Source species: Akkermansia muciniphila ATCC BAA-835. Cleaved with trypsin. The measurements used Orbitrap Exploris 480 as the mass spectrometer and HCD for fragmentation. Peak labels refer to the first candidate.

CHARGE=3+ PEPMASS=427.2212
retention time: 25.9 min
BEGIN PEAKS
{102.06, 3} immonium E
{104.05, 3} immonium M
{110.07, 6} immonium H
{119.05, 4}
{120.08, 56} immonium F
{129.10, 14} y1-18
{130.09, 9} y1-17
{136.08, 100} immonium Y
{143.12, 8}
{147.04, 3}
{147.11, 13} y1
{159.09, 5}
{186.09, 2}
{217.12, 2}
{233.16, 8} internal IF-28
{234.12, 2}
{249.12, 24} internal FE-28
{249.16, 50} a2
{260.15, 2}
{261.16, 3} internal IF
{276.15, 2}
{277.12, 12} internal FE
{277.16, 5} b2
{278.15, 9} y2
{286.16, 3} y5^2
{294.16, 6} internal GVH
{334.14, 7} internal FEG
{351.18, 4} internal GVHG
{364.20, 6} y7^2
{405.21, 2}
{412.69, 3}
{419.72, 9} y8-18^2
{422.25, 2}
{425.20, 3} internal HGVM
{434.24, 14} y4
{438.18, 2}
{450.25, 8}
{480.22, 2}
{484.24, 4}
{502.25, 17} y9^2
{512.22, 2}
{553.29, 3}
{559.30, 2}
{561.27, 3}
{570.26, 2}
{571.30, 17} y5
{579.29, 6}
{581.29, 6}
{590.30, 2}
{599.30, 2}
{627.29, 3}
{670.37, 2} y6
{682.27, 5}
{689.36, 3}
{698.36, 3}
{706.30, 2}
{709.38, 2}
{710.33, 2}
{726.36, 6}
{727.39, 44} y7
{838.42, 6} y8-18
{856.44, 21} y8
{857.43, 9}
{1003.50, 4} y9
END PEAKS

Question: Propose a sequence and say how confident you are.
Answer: YIFEGVHGVMK
Probability: 0.99
Other possibilities: none close

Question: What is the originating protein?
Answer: Iron-sulfur cluster carrier protein (Amuc_2037, B2UP76), residues 61 to 71.

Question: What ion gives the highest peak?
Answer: m/z 136.08 is immonium Y: the immonium ion of tyrosine.

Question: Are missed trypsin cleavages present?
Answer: Count: 0.

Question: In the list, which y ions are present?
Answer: y1, y2, y4, y5, y6, y7, y8 and y9.